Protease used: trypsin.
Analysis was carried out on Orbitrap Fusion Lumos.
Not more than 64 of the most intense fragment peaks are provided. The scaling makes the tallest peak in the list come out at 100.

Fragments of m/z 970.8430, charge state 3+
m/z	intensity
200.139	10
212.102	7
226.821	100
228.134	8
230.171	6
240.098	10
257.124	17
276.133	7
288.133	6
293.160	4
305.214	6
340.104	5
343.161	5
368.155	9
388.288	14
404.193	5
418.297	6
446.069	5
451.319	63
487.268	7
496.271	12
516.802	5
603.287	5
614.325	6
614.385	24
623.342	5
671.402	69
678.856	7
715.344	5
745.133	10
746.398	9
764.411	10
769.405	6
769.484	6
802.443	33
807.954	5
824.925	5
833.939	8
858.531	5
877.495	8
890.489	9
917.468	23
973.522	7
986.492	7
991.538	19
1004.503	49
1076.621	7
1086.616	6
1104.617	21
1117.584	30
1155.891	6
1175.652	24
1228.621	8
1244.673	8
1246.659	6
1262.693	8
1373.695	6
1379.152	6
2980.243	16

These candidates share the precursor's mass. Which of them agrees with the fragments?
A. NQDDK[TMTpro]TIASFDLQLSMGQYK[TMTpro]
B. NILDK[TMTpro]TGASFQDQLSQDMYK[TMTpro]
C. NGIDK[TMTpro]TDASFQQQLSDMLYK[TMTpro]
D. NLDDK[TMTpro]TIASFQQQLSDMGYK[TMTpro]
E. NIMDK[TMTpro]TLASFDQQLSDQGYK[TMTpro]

D, NLDDK[TMTpro]TIASFQQQLSDMGYK[TMTpro].

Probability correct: 99%
Identified fragments:
mz,ion
200.139,a2
228.134,b2
257.124,int. QQ
276.133,int. FQ
305.214,cleaved tag
343.161,b3
404.193,int. FQQ
451.319,y1
487.268,b6-H2O^2
496.271,b6^2
614.325,y8-H2O^2
614.385,y2
623.342,b9-NH3^2
671.402,y3
764.411,int. DDK[TMTpro]T
769.405,b11^2
802.443,y4
824.925,y11^2
890.489,b5
917.468,y5
973.522,b6-H2O
986.492,y6-H2O
991.538,b6
1004.503,y6
1076.621,a7
1086.616,b7-H2O
1104.617,b7
1117.584,y7
1175.652,b8
1228.621,y8-NH3
1244.673,b9-H2O
1262.693,b9
1373.695,y9